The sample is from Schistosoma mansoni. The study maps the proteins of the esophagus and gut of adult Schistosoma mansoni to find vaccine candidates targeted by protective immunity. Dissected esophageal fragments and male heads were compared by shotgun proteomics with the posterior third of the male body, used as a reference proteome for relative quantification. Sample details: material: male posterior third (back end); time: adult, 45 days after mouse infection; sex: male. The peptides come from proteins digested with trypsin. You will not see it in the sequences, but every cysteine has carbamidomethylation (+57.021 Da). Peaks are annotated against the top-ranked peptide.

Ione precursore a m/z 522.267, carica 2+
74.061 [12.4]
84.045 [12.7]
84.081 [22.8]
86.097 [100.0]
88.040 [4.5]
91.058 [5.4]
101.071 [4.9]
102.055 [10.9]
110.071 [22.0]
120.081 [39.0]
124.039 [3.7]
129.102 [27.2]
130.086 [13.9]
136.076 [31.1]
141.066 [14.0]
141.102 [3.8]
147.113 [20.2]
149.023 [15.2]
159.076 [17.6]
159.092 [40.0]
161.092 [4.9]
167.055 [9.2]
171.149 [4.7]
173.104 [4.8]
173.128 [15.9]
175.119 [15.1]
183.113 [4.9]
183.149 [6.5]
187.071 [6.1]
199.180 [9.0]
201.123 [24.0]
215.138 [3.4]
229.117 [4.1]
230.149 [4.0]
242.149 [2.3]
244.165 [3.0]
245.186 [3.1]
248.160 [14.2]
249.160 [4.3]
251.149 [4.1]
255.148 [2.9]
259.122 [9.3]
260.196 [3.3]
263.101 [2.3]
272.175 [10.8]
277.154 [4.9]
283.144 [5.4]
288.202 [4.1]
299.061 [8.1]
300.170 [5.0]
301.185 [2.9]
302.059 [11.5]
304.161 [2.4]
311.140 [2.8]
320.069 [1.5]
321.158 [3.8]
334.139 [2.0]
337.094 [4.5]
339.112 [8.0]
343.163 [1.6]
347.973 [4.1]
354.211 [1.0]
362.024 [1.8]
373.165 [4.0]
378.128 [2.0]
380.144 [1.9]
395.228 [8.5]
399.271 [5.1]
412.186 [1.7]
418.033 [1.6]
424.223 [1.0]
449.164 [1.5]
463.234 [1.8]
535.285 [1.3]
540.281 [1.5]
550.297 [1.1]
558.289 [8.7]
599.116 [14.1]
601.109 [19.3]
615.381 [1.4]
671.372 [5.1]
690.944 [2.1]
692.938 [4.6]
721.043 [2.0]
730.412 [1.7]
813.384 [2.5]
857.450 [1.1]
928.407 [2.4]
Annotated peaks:
| m/z | ion |
|---|---|
| 147.113 | y1 +K |
| 248.160 | y2 +T |
| 395.228 | y3 +F |
| 558.289 | y4 +Y |
| 671.372 | y5 +I |
| 857.450 | y6 +W |
| 187.071 | b2 +GE |
| 129.102 | y1-H2O |
| 130.086 | y1-NH3 |
| 230.149 | y2-H2O |
| 540.281 | y4-H2O |
| 159.076 | a2 |
| 249.160 | internal IY-CO |
| 272.175 | internal WI-CO |
| 277.154 | internal IY |
| 283.144 | internal YF-CO |
| 300.170 | internal WI |
| 311.140 | internal YF |
| 412.186 | internal YFT |
| 424.223 | internal IYF |
| 463.234 | internal WIY |
| 74.061 | imm(T) |
| 84.045 | imm(E-H2O) |
| 84.081 | imm(K-NH3) |
| 86.097 | imm(L/I) |
| 102.055 | imm(E) |
| 120.081 | imm(F) |
| 136.076 | imm(Y) |
| 159.092 | imm(W) |
Call: GEWIYFTK (90%)
Formula: C52H70N10O13
Calculated mass: 1042.5124 Da
Share of listed intensity explained: 56%
Bonds covered: 6 of 7
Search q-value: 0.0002
Neutral mass: 1042.519 Da
Order not fixed by the main ion series: G1-E2